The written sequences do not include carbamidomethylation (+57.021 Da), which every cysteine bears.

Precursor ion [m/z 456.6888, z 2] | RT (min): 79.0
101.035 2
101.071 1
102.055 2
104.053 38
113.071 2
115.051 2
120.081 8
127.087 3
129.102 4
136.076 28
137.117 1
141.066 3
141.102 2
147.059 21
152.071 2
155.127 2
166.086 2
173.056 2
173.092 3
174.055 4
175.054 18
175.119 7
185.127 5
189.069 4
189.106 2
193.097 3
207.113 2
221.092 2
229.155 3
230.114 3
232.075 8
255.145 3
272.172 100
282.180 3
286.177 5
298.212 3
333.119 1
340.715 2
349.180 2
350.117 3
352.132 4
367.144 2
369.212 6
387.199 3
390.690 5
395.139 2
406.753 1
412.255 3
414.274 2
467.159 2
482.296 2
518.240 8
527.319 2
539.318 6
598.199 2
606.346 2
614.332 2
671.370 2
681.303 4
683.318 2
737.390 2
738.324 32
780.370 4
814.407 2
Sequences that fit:
#1 [+43.0058]-MGYMDPR - 99%
Chemical formula: C37H57N11O12S2 | Monoisotopic mass: 911.3630 Da | Error: +0.1 ppm | Matched intensity: 69% | Cleavages seen: 6 of 6 | Protein: Splicing factor, proline- and glutamine-rich (SFPQ, P23246) | Order taken from the database: none
Interpreted peaks: y1 at 175.119, y2 at 272.172, y3 at 387.199, y4 at 518.240, y5 at 681.303, y6 at 738.324, b1 at 175.054, b2 at 232.075, b3 at 395.139, y2-NH3 at 255.145, a1 at 147.059, a3 at 367.144, internal GY-CO at 193.097, internal GY at 221.092, internal GYM at 352.132, internal GYMD at 467.159, imm. M at 104.053, imm. Y at 136.076

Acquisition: The material is from Homo sapiens. Experimental condition: material: cells; strain: 143B.TK- and its rho0 derivative (mixed); method: SILAC labelling, Q Exactive; silac mix: rho0 cells versus parental 143B.TK- cells. Protease: trypsin. Tandem mass spectra were obtained by HCD.